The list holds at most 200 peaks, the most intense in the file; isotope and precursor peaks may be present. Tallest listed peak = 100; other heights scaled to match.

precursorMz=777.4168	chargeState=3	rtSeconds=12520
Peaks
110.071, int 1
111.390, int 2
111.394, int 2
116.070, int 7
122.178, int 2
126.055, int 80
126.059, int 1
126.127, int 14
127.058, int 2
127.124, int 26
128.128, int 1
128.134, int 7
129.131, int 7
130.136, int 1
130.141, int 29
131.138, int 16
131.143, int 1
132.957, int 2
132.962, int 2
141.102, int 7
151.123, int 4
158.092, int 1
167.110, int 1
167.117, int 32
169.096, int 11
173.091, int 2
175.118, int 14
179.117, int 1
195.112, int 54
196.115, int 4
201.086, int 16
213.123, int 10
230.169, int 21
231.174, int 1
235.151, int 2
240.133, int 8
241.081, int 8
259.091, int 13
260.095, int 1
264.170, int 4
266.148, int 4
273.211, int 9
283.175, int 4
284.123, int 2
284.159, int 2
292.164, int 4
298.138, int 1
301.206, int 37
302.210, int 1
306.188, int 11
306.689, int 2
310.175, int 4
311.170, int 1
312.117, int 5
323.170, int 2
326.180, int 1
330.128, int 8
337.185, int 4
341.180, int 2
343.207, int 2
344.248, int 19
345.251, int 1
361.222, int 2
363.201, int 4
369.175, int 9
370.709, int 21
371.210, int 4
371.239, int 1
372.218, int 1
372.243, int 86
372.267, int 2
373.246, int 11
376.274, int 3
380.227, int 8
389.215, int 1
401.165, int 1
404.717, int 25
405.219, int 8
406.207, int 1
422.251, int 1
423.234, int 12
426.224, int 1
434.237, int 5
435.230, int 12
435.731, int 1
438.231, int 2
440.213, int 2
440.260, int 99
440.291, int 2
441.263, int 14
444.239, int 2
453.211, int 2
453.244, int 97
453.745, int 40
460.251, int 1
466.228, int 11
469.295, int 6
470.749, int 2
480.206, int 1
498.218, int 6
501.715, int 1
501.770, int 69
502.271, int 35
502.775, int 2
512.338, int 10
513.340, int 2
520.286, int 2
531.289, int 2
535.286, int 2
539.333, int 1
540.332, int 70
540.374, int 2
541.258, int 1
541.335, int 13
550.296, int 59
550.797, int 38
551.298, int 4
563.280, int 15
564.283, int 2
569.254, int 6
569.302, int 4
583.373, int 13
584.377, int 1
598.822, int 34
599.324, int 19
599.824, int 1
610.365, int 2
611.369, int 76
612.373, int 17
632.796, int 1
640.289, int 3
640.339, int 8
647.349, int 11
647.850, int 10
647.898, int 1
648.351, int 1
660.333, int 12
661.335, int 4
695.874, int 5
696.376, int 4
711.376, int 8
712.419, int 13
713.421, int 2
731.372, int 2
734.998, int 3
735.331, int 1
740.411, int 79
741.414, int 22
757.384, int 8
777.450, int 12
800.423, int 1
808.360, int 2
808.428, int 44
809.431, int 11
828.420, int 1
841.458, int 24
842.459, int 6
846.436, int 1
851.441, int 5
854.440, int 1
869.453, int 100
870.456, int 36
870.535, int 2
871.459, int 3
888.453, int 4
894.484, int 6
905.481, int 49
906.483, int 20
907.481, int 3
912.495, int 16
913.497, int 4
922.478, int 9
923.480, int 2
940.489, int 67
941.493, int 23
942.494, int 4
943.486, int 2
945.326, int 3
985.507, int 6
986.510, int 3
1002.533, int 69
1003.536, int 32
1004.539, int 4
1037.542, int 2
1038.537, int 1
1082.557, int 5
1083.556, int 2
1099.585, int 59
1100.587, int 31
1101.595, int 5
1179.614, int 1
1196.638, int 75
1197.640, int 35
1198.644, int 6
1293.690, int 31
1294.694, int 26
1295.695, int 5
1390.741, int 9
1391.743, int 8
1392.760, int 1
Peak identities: y1 (175.12), y3 (343.21), y4 (440.26), y5 (569.30), y6 (640.34), y7 (711.38), y8 (808.43), y8++ (404.72), y9 (905.48), y9++ (453.24), y10 (1002.53), y10++ (501.77), y11 (1099.59), y11++ (550.30), y12 (1196.64), y12++ (598.82), y13 (1293.69), y13++ (647.35), y14 (1390.74), y14++ (695.87), b1 (301.21), b2 (372.24), b3 (469.30), b4 (540.33), b5 (611.37), b6 (740.41), b7 (869.45), b8 (940.49), b9 (1037.54), y1-NH3 (158.09), y3-NH3 (326.18), y4-H2O (422.25), y4-NH3 (423.23), y9-NH3 (888.45), y9-H2O++ (444.24), y10-NH3 (985.51), y11-NH3 (1082.56), y12-NH3 (1179.61), b7-H2O (851.44), b8-H2O (922.48), a1 (273.21), a2 (344.25), a4 (512.34), a5 (583.37), a6 (712.42), a7 (841.46), a8 (912.50), internal-AP-CO (141.10), internal-PP-CO (167.12), internal-AP (169.10), internal-AE-CO (173.09), internal-PP (195.11), internal-AE (201.09), internal-APA (240.13), internal-EE-H2O (241.08), internal-EE (259.09), internal-APP (266.15), internal-PPP (292.16), internal-EAP (298.14), internal-APAA (311.17), internal-AEE-H2O (312.12), internal-AEE (330.13), internal-PPAA (337.19), internal-APPP (363.20), internal-PAAE (369.18), internal-PPPP (389.22), internal-AAEE (401.17), internal-PPPAA (434.24), internal-PPPPA (460.25), internal-PPAAE (466.23), internal-PAAEE (498.22), internal-PPPPAA (531.29), internal-PPPAAE (563.28), internal-PAAEEA (569.25), whole tag (230.17), reporter (126.13), reporter (127.12), reporter (128.13), reporter (128.13), reporter (129.13), reporter (130.14), reporter (130.14), reporter (131.14), reporter (131.14), internal-PP isotope (196.12), whole tag isotope (231.17), internal-EE isotope (260.10), b1 isotope (302.21), a2 isotope (345.25), b2 isotope (373.25), y8++ isotope (405.22), y4 isotope (441.26), y9++ isotope (453.75), y10++ isotope (502.27), y10++ 2nd isotope (502.78), a4 isotope (513.34), b4 isotope (541.34), y11++ isotope (550.80), y11++ 2nd isotope (551.30), internal-PPPAAE isotope (564.28), a5 isotope (584.38), y12++ isotope (599.32), y12++ 2nd isotope (599.82), b5 isotope (612.37), y13++ isotope (647.85), y13++ 2nd isotope (648.35), y14++ isotope (696.38), a6 isotope (713.42), b6 isotope (741.41), y8 isotope (809.43), a7 isotope (842.46), b7 isotope (870.46), b7 2nd isotope (871.46), y9 isotope (906.48), y9 2nd isotope (907.48), a8 isotope (913.50), b8-H2O isotope (923.48), b8 isotope (941.49), b8 2nd isotope (942.49), y10-NH3 isotope (986.51), y10 isotope (1003.54), y10 2nd isotope (1004.54), b9 isotope (1038.54), y11-NH3 isotope (1083.56), y11 isotope (1100.59), y11 2nd isotope (1101.60), y12 isotope (1197.64), y12 2nd isotope (1198.64), y13 isotope (1294.69), y13 2nd isotope (1295.70), y14 isotope (1391.74)
Likeliest peptide: [TMT6plex]-AAPAAEEAPPPPPPPAAEPPAR, 99%
Monoisotopic mass: 2329.2269 Da
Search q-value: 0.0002
Organism: Chlamydomonas reinhardtii
Residues whose order the peaks leave open: P20-A21

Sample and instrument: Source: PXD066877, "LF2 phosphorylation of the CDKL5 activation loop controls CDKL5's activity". Derived from Chlamydomonas reinhardtii. Sample details: method: TMT 6-plex, Q Exactive Plus. The protein sample was treated with trypsin for digestion. Fragment ions were generated by HCD.